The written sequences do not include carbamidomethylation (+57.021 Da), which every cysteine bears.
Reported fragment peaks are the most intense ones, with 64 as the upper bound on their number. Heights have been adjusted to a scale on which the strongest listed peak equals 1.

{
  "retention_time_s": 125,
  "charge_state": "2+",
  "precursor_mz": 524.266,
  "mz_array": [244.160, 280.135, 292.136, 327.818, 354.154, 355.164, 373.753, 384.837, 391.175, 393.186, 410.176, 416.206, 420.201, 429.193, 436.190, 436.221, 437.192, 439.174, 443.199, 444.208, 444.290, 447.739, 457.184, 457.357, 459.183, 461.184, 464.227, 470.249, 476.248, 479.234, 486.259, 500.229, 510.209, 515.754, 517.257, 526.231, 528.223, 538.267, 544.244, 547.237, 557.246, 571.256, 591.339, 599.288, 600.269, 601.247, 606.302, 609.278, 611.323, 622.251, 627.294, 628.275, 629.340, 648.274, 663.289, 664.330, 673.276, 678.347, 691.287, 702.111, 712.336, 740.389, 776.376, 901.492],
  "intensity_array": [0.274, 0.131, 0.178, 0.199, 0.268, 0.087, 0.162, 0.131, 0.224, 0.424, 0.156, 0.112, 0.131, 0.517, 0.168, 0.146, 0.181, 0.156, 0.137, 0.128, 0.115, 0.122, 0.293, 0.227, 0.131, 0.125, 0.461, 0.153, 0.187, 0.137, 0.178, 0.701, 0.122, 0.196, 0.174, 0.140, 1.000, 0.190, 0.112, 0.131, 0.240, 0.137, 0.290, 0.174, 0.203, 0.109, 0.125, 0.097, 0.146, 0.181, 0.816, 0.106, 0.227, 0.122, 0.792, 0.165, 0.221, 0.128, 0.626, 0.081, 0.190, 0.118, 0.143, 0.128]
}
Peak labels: 591.34 -> y_5; 457.18 -> b_4; 528.22 -> b_5; 691.29 -> b_6; 393.19 -> b_4-CH4SO; 439.17 -> b_4-H2O; 464.23 -> b_5-CH4SO; 510.21 -> b_5-H2O; 673.28 -> b_6-H2O; 292.14 -> a_3; 429.19 -> a_4; 500.23 -> a_5; 663.29 -> a_6; 515.75 -> precursor-NH3++
Match: M(+15.99)TAHAYIPK (prob. 85%)
PTMs: oxidation on M1
Formula: C47H74N12O13S
Theoretical neutral mass: 1046.5219 Da
Bonds covered: 3 of 8

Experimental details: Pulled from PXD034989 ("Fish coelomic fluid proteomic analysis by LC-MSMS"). The peptides result from digestion with trypsin. Instrument for these spectra: timsTOF Pro.